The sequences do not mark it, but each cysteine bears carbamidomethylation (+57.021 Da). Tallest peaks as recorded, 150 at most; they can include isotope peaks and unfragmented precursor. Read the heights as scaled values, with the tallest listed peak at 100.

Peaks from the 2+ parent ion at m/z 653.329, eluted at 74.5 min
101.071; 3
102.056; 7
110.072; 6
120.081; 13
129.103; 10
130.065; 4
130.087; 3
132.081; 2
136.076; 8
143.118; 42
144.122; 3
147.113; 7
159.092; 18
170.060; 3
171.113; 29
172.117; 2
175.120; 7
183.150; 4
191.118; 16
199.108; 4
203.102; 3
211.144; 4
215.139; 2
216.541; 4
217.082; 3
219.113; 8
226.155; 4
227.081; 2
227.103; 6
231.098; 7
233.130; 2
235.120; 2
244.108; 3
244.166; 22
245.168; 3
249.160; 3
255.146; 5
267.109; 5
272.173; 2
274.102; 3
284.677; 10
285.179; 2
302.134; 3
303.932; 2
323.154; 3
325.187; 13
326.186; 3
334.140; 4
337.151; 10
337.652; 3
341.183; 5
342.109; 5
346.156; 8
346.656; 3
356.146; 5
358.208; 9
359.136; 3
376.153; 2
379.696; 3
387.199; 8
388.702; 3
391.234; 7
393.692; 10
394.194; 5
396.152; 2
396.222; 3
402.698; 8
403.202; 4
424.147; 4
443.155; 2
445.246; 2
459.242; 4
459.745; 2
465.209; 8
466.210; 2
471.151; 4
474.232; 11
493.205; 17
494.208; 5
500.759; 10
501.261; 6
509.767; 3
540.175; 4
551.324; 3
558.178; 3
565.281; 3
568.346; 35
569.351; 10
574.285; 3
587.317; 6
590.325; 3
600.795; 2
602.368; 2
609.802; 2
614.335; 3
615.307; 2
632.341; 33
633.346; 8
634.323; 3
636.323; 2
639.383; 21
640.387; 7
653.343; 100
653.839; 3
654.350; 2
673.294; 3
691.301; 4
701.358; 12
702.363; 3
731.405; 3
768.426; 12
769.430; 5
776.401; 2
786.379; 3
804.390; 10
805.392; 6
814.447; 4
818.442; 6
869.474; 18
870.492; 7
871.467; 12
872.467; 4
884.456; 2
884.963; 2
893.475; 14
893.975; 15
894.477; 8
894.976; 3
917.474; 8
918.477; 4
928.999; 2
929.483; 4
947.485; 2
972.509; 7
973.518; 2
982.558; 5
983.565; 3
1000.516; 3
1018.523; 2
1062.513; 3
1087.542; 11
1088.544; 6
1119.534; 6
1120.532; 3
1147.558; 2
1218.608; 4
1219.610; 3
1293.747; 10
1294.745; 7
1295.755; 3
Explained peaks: 120.081 Imm-F; 175.120 y1; 191.118 a2; 219.113 b2; 334.140 b3; 387.199 y3; 474.232 y4; 587.317 y5; 701.358 y6; 702.363 y6 M+1; 814.447 y7; 871.467 y8; 872.467 y8 M+1; 972.509 y9; 973.518 y9 M+1; 1087.542 y10; 1088.544 y10 M+1
Best hit: AFDTGLNLSPDR [secure, 99%]
Calculated monoisotopic mass: 1304.6361 Da
Bonds covered: 9 of 11
Taxon: Mus musculus
Precursor neutral mass: 1304.643 Da
Stretches of unproven order: A1-F2, P10-D11
Apparently also in the isolation window: WGDESVPGSPFK [z=2] - 147.113 y1; 244.108 b2; 359.136 b3; 391.234 y3; 632.341 y6; 731.405 y7; 818.442 y8; 947.485 y9; 1062.513 y10; 1119.534 y11

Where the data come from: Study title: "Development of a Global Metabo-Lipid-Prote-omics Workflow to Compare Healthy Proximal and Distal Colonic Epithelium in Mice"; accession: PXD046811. The sample derives from Mus musculus. The sample: genotype: wild type; health: healthy. Proteins were proteolysed with trypsin. How were the spectra acquired? On Q Exactive HF-X, using HCD.